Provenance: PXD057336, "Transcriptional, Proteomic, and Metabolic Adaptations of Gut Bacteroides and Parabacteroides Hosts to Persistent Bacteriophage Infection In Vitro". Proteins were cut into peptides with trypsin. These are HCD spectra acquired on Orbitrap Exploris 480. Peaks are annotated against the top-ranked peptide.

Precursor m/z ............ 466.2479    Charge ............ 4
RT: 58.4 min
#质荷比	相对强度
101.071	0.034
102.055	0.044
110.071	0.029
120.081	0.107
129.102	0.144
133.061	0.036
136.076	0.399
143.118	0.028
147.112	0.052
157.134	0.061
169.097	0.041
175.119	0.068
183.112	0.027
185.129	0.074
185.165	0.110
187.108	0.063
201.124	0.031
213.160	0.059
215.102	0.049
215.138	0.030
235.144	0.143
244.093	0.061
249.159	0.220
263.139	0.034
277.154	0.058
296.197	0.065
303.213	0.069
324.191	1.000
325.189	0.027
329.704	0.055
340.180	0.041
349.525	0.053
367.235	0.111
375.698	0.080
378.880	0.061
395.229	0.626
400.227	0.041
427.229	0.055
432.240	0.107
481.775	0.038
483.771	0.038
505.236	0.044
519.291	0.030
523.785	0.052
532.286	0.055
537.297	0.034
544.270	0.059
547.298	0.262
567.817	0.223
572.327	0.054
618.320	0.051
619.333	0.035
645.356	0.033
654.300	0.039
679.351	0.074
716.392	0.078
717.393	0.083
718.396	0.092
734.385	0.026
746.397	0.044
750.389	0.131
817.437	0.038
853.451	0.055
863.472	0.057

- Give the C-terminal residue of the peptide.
  Arginine, R.

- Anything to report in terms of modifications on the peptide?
  No, nothing to report.

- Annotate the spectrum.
  y1 (175.119); y2 (303.213); y4 (532.286); y5 (679.351); y5++ (340.180); y6 (750.389); y6++ (375.698); y7 (863.472); y7++ (432.240); y8++ (481.775); b5 (544.270); y3-H2O (400.227); Imm-Q (101.071); Imm-E (102.055); Imm-F (120.081)

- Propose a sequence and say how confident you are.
  NAKETIDQVIAFNDKR
Confidence: 99%

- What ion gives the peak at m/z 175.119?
  For m/z 175.119, the assignment is y1: the last residue (R), charge 1+.

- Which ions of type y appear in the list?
  y1, y2, y4, y5, y6, y7 and y8.